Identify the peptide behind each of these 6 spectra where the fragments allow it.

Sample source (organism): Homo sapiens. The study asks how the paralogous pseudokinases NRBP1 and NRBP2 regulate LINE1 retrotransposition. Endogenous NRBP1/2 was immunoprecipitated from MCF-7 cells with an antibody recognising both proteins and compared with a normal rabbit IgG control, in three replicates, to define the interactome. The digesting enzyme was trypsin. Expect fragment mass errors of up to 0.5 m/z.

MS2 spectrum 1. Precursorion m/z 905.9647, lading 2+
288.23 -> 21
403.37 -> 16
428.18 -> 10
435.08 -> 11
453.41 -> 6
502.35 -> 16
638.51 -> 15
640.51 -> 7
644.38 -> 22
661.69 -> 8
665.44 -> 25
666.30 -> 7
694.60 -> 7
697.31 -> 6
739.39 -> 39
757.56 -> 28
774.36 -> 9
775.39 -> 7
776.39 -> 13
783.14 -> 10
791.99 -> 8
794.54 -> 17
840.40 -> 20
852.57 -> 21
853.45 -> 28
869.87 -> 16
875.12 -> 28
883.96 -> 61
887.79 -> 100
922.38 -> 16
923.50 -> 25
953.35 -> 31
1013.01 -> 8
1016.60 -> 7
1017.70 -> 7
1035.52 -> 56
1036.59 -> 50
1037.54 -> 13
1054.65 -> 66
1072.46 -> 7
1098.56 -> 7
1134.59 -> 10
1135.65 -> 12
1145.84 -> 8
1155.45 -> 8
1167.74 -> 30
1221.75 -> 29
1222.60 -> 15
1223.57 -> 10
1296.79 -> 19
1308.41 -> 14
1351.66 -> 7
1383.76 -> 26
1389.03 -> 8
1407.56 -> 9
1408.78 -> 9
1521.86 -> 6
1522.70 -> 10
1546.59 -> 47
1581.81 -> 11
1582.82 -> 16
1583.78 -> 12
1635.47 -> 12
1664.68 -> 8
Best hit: [+26.0157]-THYSELTTLTSQYIK, 85%
Assignments: 1054.65 = y9; 739.39 = y6 or b6-18; 953.35 = y8; 1167.74 = y10; 757.56 = b6; 1383.76 = y12; 644.38 = b5; 852.57 = y7; 840.40 = b7-18; 1296.79 = y11; 638.51 = y5; 776.39 = b13(2+); 428.18 = b3; 1072.46 = b9

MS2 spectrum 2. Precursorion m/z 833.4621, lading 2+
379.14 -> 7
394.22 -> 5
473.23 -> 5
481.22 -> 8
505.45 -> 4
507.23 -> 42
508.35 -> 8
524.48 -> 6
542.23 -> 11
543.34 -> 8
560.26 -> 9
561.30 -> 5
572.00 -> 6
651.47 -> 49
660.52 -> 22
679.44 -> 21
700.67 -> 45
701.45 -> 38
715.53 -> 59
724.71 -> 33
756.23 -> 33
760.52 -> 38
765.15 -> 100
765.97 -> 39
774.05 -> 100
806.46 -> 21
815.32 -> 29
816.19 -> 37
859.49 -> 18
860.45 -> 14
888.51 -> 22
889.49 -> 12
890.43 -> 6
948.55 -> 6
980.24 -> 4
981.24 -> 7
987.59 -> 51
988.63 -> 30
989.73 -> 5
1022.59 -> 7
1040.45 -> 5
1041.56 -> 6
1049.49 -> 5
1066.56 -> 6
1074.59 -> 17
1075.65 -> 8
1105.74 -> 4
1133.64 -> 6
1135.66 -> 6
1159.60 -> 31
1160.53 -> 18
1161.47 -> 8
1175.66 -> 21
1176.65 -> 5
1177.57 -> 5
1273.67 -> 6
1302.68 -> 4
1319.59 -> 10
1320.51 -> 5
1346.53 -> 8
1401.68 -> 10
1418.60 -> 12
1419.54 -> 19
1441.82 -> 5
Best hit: KPPALPNGIVSTGNTVT, 99%
Assignments: 774.05 = b16(2+); 987.59 = b10; 507.23 = b5; 1159.60 = y12; 988.63 = b10 13C; 888.51 = b9; 1175.66 = b12; 679.44 = y7; 1160.53 = y12 13C; 1074.59 = b11; 889.49 = b9 13C; 1075.65 = b11 13C; 508.35 = b5 13C; 948.55 = y10; 473.23 = y5-18; 1176.65 = b12 13C; 394.22 = b4

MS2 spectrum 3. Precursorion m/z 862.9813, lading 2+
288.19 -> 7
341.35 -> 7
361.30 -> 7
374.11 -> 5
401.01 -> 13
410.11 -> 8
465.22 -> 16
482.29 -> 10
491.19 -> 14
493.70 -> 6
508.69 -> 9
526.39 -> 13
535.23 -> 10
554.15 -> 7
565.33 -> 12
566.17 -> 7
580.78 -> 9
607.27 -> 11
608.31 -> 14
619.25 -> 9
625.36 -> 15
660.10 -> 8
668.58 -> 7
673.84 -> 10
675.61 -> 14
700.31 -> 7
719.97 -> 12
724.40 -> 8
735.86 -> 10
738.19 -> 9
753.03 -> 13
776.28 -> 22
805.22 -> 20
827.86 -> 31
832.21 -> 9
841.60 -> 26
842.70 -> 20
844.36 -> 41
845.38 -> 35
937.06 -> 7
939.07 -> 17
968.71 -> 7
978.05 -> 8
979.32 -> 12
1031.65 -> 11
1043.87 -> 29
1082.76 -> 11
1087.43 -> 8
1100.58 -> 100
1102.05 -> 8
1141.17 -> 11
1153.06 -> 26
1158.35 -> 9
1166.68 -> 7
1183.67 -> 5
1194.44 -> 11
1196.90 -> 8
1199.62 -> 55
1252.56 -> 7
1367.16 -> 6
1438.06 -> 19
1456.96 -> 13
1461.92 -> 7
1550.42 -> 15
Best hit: [+26.0157]-QNGTVVGTDIAELLLR, 75%
Assignments: 1100.58 = y10; 1199.62 = y11; 827.86 = y7; 1043.87 = y9; 1438.06 = b14; 625.36 = b6; 608.31 = b6-17; 1456.96 = y14; 526.39 = b5; 607.27 = b6-18; 1082.76 = b11 or y10-18; 410.11 = b4-17; 288.19 = y2; 1183.67 = a12

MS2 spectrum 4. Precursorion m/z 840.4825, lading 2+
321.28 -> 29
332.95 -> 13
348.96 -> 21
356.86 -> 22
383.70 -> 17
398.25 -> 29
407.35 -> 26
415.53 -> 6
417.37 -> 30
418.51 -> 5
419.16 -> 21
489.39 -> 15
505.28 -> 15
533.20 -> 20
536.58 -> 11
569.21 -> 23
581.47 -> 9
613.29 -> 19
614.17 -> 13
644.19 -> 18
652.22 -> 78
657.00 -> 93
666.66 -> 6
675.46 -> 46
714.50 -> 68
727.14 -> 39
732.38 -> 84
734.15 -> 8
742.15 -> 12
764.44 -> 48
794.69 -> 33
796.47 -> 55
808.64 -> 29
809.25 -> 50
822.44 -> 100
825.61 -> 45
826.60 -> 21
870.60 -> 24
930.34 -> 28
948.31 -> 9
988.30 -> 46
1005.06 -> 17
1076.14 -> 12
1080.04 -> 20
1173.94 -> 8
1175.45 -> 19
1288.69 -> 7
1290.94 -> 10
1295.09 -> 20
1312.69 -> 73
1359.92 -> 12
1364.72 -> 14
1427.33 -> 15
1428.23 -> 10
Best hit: [+26.0157]-ILDPEGLALGAVIASSK, 85%
Assignments: 657.00 = y14(2+); 732.38 = y8; 1312.69 = y14; 714.50 = y15(2+); 764.44 = b7; 675.46 = y7; 321.28 = y3; 1175.45 = b12; 505.28 = y5; 1359.92 = b14; 948.31 = b9; 1288.69 = b13

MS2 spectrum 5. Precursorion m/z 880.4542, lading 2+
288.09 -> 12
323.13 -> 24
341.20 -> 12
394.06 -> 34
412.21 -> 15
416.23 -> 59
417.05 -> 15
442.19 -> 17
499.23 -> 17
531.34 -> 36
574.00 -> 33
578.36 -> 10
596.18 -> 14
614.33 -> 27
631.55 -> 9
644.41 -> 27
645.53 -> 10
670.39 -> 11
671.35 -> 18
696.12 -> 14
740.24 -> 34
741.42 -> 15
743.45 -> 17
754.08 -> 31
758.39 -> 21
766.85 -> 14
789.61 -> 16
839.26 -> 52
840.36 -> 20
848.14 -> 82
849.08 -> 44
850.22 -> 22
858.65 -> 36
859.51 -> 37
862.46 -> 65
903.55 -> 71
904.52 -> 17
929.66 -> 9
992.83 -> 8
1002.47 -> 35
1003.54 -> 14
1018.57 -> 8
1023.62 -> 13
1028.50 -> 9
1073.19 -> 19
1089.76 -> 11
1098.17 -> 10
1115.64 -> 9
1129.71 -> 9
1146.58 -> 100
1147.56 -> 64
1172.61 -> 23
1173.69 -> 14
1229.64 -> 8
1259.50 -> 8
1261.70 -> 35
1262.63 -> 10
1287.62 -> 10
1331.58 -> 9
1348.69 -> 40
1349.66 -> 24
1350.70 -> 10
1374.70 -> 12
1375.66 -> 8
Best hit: [+26.0157]-VGASASDGSVC[+57.0215]VLDLRK, 75%
Assignments: 1146.58 = y10; 903.55 = y7; 1147.56 = y10 13C; 416.23 = y3; 1348.69 = y12; 531.34 = y4; 1261.70 = y11; 1002.47 = y8; 574.00 = y10(2+); 754.08 = y14(2+); 614.33 = b7; 644.41 = y5; 1349.66 = y12 13C; 323.13 = b4-18; 758.39 = b9; 671.35 = b8; 499.23 = b6; 743.45 = y6; 904.52 = y7 13C; 789.61 = y15(2+); 417.05 = y3 13C; 412.21 = b5; 596.18 = b7-18; 1003.54 = y8 13C; 341.20 = b4; 1089.76 = y9; 1262.63 = y11 13C; 645.53 = y5 13C; 631.55 = y11(2+); 1229.64 = b13

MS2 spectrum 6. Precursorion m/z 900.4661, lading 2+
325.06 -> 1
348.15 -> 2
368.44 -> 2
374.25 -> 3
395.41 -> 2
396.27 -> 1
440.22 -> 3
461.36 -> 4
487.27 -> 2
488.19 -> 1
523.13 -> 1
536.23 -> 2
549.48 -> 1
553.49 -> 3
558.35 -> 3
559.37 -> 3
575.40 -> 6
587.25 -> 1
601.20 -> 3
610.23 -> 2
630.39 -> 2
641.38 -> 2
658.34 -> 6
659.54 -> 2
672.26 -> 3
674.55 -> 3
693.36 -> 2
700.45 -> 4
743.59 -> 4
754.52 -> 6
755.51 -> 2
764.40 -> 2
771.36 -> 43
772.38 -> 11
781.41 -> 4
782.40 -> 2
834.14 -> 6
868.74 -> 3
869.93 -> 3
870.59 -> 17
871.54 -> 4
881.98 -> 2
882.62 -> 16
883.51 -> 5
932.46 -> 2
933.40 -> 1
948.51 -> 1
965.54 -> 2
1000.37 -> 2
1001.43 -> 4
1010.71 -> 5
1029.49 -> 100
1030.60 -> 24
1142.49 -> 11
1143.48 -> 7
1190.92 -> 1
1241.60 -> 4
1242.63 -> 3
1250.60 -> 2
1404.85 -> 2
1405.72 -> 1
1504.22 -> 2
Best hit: APQVYVLPPPAE[+14.0157]EM[+15.9949]TK, 45%; APQVYVLPPPAEE[+14.0157]M[+15.9949]TK, 45%
Too few site-determining ions to place the modification firmly.
Assignments for the first candidate: 1029.49 = y9; 771.36 = b7; 1030.60 = y9 13C; 772.38 = b7 13C; 1142.49 = y10; 1143.48 = y10 13C; 658.34 = b6; 754.52 = b7-17; 1241.60 = y11; 1242.63 = y11 13C; 965.54 = b9; 932.46 = y8; 755.51 = b7-17 13C; 641.38 = b6-17; 933.40 = y8 13C; 948.51 = b9-17